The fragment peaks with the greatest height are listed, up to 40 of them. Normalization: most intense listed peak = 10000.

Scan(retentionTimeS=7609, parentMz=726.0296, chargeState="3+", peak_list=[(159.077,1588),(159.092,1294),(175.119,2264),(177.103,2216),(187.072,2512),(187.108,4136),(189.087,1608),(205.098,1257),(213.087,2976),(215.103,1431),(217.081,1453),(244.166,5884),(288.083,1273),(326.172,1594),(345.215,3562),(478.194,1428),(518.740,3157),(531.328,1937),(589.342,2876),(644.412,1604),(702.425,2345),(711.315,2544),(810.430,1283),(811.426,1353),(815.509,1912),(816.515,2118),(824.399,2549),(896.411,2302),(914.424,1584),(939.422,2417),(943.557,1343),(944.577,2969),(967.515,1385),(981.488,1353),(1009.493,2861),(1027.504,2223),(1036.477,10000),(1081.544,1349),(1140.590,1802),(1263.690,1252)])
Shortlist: {"VDLSHSSSTLLPDLMEFER": "very likely"}
Chemical formula: C94H150N24O33S; Calculated mass: 2175.0518 Da; Mass error: +7.0 ppm; Matched intensity: 50%; Backbone bonds with an ion: 8 of 18; From protein: Stimulated by retinoic acid gene 8 protein (Stra8, P70278); Residues: 196-214; Taxon: Mus musculus; Observed mass: 2175.067 Da
Annotated peaks: {"y1+": 175.119, "a2+": 187.108, "int ST": 189.087, "int PD": 213.087, "b2+": 215.103, "int LPD": 326.172, "y8++": 518.740, "y5+": 711.315, "y6+": 824.399, "b9-H2O+": 896.411, "b9+": 914.424, "y7+": 939.422, "y17++": 981.488, "b10-H2O+": 1009.493, "b10+": 1027.504, "y8+": 1036.477, "b11+": 1140.590}

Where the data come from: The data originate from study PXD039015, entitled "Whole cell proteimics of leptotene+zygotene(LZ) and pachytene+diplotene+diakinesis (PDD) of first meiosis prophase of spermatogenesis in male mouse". The sample derives from Mus musculus. Proteolysis: trypsin. Recorded with HCD fragmentation (instrument: Q Exactive Plus).